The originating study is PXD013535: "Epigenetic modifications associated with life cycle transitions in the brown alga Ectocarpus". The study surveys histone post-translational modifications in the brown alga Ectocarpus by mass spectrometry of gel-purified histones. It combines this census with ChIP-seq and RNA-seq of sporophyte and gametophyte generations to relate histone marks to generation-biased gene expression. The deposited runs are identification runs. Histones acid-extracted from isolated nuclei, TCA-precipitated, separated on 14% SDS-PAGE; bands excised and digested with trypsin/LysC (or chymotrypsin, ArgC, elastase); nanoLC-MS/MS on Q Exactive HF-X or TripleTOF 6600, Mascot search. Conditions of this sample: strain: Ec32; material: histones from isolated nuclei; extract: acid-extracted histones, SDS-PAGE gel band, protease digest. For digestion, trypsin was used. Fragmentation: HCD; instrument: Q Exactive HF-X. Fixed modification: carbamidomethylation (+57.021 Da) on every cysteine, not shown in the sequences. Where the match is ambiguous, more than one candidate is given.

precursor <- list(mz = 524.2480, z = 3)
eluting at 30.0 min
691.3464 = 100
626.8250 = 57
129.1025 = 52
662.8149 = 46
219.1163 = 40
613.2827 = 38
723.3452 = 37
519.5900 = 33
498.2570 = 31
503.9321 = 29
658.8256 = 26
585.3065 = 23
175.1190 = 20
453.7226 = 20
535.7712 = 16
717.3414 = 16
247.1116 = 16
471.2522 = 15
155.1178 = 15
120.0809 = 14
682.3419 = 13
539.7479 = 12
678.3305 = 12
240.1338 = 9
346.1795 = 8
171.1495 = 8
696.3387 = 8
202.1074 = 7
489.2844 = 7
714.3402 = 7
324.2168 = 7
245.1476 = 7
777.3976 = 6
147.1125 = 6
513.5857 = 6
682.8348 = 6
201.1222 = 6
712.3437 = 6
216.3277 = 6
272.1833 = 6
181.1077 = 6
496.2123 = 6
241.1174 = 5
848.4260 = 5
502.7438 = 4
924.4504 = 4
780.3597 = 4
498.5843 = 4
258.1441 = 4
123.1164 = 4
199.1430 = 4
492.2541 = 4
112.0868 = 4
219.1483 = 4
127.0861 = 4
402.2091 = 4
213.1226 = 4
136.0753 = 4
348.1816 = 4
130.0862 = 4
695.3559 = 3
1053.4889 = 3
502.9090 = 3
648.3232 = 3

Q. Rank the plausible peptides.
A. M(+15.99)VVFGDSQSDTGRR (0.99)

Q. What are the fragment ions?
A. y_1 175.1190, y_4 489.2844, y_4(2+) 245.1476, y_6 691.3464, y_8(2+) 453.7226, y_10(2+) 539.7479, y_11(2+) 613.2827, y_12(2+) 662.8149, y_13(2+) 712.3437, b_2 247.1116, b_3 346.1795, a_2 219.1163, imm(R-NH3) 112.0868, imm(F) 120.0809

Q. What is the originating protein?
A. Uncharacterized protein (Esi_0103_0021, D8LCE7), residues 49 to 62.

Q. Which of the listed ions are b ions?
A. b2 and b3.

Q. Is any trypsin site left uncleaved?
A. 1 left uncut: after R13.

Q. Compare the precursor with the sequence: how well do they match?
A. Calculated m/z: 524.2475; error: +1.0 ppm.